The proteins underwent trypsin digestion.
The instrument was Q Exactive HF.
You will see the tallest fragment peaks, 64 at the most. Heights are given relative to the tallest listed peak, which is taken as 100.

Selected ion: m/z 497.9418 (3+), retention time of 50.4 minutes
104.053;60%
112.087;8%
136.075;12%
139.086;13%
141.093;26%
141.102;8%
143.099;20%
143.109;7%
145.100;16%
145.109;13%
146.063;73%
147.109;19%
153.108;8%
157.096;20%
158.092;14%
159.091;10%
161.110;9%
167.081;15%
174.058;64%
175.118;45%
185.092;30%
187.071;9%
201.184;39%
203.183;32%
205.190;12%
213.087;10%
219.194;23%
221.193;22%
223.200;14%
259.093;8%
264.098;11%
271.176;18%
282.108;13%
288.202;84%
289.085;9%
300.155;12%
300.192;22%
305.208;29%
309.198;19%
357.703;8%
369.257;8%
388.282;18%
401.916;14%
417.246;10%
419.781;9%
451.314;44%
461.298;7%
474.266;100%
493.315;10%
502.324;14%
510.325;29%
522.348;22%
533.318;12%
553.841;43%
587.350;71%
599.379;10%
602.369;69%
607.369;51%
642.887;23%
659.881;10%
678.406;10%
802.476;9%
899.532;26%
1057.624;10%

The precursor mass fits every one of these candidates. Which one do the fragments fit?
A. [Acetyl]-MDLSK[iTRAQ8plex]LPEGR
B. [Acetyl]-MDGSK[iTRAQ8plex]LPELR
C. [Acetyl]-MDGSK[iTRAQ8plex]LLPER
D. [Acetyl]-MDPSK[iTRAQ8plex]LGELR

Best fit: D
The counts of b and y ions that match are 5 for A, 7 for B, 5 for C and 11 for D.

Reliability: confident
Peak assignments:
474.266 y4
288.202 y2
146.063 a1
587.350 y5
602.369 y8 2+
174.058 b1
104.053 imm(M)
175.118 y1
553.841 y7 2+
185.092 internal PS
510.325 y6 2+
157.096 internal PS-CO
271.176 y2-NH3
167.081 internal PS-H2O
401.916 y8 3+
158.092 y1-NH3
300.155 internal LGE
659.881 y9 2+
213.087 internal DP
417.246 y3
289.085 b2
187.071 internal GE
112.087 imm(R-NH3)